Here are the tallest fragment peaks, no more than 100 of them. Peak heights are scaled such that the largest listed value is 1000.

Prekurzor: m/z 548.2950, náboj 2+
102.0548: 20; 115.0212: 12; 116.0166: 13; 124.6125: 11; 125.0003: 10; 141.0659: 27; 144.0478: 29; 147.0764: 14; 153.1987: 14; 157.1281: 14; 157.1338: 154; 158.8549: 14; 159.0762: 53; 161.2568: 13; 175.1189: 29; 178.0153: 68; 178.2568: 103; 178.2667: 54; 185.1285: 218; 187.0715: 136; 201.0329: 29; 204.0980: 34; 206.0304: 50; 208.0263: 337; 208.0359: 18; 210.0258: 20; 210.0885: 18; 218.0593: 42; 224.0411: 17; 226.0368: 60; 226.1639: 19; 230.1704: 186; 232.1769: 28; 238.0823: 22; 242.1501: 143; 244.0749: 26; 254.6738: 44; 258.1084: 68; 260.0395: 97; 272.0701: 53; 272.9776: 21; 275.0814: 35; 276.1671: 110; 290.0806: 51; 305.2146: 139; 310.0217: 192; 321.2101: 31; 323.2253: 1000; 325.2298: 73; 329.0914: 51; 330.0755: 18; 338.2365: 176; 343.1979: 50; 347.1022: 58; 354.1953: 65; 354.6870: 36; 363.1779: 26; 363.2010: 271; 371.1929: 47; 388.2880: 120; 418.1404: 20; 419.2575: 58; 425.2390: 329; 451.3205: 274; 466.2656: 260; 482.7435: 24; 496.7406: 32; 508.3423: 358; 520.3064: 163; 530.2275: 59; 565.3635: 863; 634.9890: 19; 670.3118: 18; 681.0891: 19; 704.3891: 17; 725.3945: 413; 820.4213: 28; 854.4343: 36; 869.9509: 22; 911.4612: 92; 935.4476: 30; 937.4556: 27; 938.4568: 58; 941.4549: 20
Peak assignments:
- 451.3205: y(1) +K(tmtpro)
- 508.3423: y(2) +G
- 565.3635: y(3) +G
- 725.3945: y(4) +C(cam)
- 363.2010: y(4)++
- 854.4343: y(5) +E
- 911.4612: y(6) +G
- 185.1285: b(2) +LA
- 242.1501: b(3) +G
- 371.1929: b(4) +E
- 354.6870: y(4)-NH3++
- 482.7435: y(7)-H2O++
- 157.1338: a(2)
- 343.1979: a(4)
- 258.1084: internal AGE
- 275.0814: internal C(cam)GG
- 329.0914: internal GEC(cam)-H2O
- 347.1022: internal GEC(cam)
- 418.1404: internal AGEC(cam)
- 102.0548: imm(E)
- 305.2146: whole tag
Peptide: LAGEC(cam)GGK(tmtpro) 99%
Precursor error: +3.6 ppm
Intensity explained: 41%
Bonds covered: 6 of 7
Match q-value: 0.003
From protein: Delta-1-pyrroline-5-carboxylate dehydrogenase, mitochondrial (Aldh4a1, Q8CHT0)
Stretches of unproven order: L1-A2

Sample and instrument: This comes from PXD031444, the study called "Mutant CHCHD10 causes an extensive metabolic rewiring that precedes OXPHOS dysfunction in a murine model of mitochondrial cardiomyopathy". The sample originates from Mus musculus. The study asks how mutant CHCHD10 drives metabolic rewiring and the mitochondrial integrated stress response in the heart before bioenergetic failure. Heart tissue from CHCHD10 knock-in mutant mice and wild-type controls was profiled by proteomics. Conditions of this sample: material: heart. Protein cleavage by trypsin. Spectra were acquired by HCD fragmentation; the instrument was Orbitrap Fusion Lumos.